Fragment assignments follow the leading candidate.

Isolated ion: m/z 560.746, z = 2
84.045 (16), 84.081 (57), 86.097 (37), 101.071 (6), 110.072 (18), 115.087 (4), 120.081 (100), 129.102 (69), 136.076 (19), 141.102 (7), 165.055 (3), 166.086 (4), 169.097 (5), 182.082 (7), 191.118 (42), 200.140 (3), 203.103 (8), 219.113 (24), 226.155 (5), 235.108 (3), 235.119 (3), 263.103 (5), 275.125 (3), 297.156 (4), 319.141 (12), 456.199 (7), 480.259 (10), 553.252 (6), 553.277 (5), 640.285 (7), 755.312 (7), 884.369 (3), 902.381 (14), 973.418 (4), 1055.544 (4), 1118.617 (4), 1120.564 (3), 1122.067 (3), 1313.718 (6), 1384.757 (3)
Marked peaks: {"y1 +Y": 182.08, "y2 +H": 319.14, "y3 +H": 456.20, "y4 +P": 553.25, "y5 +S": 640.29, "y6 +D": 755.31, "y7 +F": 902.38, "y8 +A": 973.42, "b2 +FA": 219.11, "y7-18": 884.37, "a2": 191.12, "int(FD-28)": 235.11, "int(PH)": 235.12, "int(FD)": 263.10, "int(HH)": 275.13, "immonium H": 110.07, "immonium F": 120.08, "immonium Y": 136.08}
Possible sequences:
- FAFDSPHHY | very strong
Modified residues: none | Monoisotopic mass: 1119.4774 Da | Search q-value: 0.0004 | Protein match: Adenomatous polyposis coli protein (APC, P25054) | Position in protein: 1838-1846 | Observed mass: 1119.477 Da | Order not fixed by the main ion series: none

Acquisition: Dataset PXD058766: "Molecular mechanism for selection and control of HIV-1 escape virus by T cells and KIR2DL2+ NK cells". The study covers Homo sapiens and Human immunodeficiency virus 1. Recorded for this sample: strain: CD4.221-C*12:02; material: B lymphoblastoid cells; treatment: HIV-1 NL4-3 PolV472A infection; genotype: virus Pol V472A mutant; time: 3 days post infection; extract: HLA class I peptides (W6/32 immunoprecipitation); fraction: even fraction pool. Undigested sample; no protease applied. Mass spectrometer used: Q Exactive HF.